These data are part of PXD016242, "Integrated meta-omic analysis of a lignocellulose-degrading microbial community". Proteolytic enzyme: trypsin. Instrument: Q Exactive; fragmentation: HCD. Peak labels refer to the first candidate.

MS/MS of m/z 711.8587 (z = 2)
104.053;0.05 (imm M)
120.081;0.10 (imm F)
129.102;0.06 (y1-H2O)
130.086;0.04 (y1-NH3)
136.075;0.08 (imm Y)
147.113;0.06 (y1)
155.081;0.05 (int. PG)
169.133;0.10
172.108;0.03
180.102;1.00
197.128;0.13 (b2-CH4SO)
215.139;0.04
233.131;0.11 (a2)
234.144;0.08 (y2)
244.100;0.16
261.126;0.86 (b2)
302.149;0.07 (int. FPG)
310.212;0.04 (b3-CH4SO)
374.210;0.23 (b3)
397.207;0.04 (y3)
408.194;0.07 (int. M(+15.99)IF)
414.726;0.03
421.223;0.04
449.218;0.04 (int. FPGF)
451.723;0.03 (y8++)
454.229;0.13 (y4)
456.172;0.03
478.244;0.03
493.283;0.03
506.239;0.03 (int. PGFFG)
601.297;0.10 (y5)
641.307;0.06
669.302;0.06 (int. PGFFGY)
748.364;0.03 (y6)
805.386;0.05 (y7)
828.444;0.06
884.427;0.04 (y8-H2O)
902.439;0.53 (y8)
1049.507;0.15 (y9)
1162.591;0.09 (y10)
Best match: IM(+15.99)IFPGFFGYSK
Confidence in the match: 0.99
Modified residues: oxidation on M2; Formula: C71H99N13O16S; Calculated monoisotopic mass: 1421.7053 Da; Precursor error: -1.8 ppm; Organism: Acetivibrio thermocellus; Precursor neutral mass: 1421.703 Da; Stretches of unproven order: I1-M2